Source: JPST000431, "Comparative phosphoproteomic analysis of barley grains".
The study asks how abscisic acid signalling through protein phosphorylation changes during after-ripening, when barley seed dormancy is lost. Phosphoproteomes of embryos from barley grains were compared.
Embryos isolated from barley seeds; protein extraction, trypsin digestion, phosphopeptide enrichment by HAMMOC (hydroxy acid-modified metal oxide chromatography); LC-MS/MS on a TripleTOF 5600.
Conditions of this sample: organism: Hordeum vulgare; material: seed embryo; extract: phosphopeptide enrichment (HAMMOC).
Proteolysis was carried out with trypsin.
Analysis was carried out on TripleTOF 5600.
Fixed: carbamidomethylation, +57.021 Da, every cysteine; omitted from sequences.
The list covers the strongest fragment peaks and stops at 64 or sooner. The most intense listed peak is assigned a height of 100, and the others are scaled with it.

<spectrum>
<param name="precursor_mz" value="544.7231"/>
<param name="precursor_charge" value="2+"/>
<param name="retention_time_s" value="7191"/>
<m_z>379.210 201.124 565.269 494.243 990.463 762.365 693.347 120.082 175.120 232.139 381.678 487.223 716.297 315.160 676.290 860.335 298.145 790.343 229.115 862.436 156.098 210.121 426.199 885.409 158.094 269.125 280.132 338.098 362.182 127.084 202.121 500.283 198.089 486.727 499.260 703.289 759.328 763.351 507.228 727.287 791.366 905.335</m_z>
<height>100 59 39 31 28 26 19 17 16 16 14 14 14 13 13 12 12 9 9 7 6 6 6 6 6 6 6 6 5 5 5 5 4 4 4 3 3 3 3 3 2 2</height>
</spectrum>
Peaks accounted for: y1 = 175.120, y2 = 232.139, y3 = 379.210, y4 = 494.243, y5 = 565.269, y7 = 860.335, b2 = 229.115, y1-17 = 158.094, y3-17 = 362.182, y7-98 = 762.365, y7-98(2+) = 381.678, b3-98 = 298.145, b4-98 = 426.199, b7-98 = 759.328, a2 = 201.124, immonium F = 120.082
Best match: DLS[+79.9663]QADFGR
Confidence: 0.99
PTMs: phosphorylation on S3
Formula: C42H66N13O19P
Calculated monoisotopic mass: 1087.4336 Da
Precursor error: -1.8 ppm
Cleavages seen: 6 of 8
Precursor neutral mass: 1087.432 Da